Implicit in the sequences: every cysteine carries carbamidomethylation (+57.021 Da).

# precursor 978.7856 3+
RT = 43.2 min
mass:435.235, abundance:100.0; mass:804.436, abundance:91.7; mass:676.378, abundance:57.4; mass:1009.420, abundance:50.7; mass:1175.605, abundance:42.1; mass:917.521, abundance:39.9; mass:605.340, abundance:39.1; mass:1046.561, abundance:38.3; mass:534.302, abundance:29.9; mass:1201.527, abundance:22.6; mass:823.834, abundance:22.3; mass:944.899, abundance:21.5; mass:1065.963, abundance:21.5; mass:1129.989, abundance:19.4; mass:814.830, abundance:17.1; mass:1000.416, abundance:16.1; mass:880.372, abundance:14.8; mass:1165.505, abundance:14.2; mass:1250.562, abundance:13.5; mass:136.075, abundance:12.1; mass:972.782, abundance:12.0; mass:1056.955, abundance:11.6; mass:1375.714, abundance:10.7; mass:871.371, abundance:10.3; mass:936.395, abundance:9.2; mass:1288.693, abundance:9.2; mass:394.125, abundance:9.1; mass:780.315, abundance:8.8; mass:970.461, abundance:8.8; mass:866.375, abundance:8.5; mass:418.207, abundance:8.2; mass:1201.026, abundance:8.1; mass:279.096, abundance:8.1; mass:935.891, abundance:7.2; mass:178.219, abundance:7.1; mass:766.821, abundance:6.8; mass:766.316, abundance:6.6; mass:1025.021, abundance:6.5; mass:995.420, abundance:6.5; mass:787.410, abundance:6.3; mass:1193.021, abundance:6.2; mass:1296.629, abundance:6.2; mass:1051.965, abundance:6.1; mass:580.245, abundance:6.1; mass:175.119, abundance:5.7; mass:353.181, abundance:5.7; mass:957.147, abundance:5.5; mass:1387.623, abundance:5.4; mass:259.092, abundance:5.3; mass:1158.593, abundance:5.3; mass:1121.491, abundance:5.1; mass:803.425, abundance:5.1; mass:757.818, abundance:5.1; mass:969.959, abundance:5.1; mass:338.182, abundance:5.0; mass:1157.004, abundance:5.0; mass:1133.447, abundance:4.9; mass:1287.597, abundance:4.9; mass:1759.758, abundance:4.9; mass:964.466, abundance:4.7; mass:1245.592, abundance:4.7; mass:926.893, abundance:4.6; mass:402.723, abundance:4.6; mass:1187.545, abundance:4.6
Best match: YDDSEEFKHSSSFSIEEIQAAVPYR
How sure: 99%
Elemental formula: C130H188N32O46
Error: -0.2 ppm
Share of listed intensity explained: 86%
Cleavages seen: 15 of 24
Marked peaks:
mz,ion
435.235,y3
804.436,y7
676.378,y6
1009.420,b17(2+)
1175.605,y10
917.521,y8
605.340,y5
1046.561,y9
534.302,y4
1201.527,b21(2+) iso1
823.834,b14(2+)
944.899,b16(2+)
1065.963,b18(2+)
1129.989,b19(2+)
814.830,b14-H2O(2+)
1000.416,b17-H2O(2+)
880.372,b15(2+)
1165.505,b20(2+)
1250.562,b22(2+)
136.075,imm(Y)
972.782,precursor-H2O(3+)
1056.955,b18-H2O(2+)
1375.714,y12
871.371,b15-H2O(2+)
936.395,b16-H2O(2+) iso1
1288.693,y11
394.125,b3
780.315,b13(2+)
418.207,y3-NH3
1201.026,b21(2+)
279.096,b2
935.891,b16-H2O(2+)
1025.021,y18(2+)
787.410,y7-NH3
175.119,y1
259.092,int EE
338.182,y2
1157.004,b20-NH3(2+)
1133.447,b9-H2O
1759.758,b15
402.723,y7(2+)

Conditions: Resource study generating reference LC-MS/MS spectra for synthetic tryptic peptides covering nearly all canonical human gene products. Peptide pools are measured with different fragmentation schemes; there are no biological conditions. Experimental condition: run type: standard. The method of fragmentation was HCD. These are synthetic peptides, not a digest.